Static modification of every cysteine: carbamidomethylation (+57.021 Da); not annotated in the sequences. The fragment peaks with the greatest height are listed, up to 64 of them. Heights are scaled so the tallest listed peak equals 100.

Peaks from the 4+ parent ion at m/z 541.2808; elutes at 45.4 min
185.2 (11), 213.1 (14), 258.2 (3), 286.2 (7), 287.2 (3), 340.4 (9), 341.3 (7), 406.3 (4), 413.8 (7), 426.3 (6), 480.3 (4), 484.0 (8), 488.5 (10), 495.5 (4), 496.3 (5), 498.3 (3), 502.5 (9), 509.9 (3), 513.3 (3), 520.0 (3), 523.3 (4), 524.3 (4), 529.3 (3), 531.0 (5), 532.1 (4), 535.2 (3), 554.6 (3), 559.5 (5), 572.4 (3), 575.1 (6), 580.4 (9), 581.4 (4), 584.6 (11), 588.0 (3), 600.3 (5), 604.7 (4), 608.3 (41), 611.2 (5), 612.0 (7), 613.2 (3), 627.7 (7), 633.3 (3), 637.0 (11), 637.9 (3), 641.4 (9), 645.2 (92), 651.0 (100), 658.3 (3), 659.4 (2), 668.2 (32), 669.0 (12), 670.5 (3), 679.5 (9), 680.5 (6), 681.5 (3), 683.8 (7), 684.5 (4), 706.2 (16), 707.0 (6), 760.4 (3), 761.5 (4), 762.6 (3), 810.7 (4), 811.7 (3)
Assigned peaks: y17+++ 651.0, y16+++ 608.3, b2+ 213.1, a2+ 185.2, y15+++ 584.6, y13+++ 502.5, y12-H2O++ 679.5, b6-NH3+ 641.4, y4+ 498.3, b6+ 658.3
Rank 1: LVQAMDEHSLVQVTLHEGR - secure, 99%
Molecular formula: C92H152N28O30S; Calculated mass: 2161.0950 Da; Error: -0.4 ppm; Bond coverage: 5 of 18; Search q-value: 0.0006; Neutral mass: 2161.094 Da; Order taken from the database: L1-V2, M5-D6, E7-L15, H16-R19

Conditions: The sample material stems from Cutibacterium granulosum DSM 20700. Enzymatic digestion was performed using trypsin. The mass spectrometer used was Orbitrap Fusion Lumos, with CID as the fragmentation method. Low-resolution MS/MS; allow 0.5 m/z on fragment masses.